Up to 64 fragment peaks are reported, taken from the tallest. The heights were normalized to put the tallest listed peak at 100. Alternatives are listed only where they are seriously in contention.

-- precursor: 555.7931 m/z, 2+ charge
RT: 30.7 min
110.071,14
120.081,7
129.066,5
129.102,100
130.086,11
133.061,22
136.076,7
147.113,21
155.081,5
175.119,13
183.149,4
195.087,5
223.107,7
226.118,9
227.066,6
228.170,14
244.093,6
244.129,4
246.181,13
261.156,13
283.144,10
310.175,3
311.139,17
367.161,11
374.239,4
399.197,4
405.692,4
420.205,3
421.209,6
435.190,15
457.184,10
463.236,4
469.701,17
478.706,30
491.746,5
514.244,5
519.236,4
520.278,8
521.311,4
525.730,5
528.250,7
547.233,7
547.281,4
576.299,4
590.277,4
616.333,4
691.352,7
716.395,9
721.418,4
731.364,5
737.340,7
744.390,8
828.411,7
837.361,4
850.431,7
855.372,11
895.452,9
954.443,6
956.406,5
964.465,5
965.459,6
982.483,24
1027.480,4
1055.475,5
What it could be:
1. KSGTSEFLNK, probability 99%
PTMs: none
Precursor error: -0.0 ppm
Matched intensity: 38%
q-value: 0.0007
Protein: Endoplasmin (HSP90B1, Q95M18)
Position in protein: 168-177
Organism: Bos taurus
Specificity: one end was not made by the enzyme
Peak labels: F immonium = 120.081, y1-H2O = 129.102, y1-NH3 = 130.086, y1 = 147.113, y2-NH3 = 244.129, y2 = 261.156, y3 = 374.239, y9++ = 491.746, y4 = 521.311, precursor-NH3++ = 547.281, b6 = 590.277, b7 = 737.340, b8 = 850.431, y8 = 895.452, b9 = 964.465, y9-NH3 = 965.459, y9 = 982.483

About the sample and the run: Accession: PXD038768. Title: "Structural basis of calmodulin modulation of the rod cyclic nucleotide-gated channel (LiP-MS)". Organism: Bos taurus. Sample conditions: material: rod outer segment membranes. Peptides were generated by digestion with trypsin. Measured on Orbitrap Exploris 480 (HCD).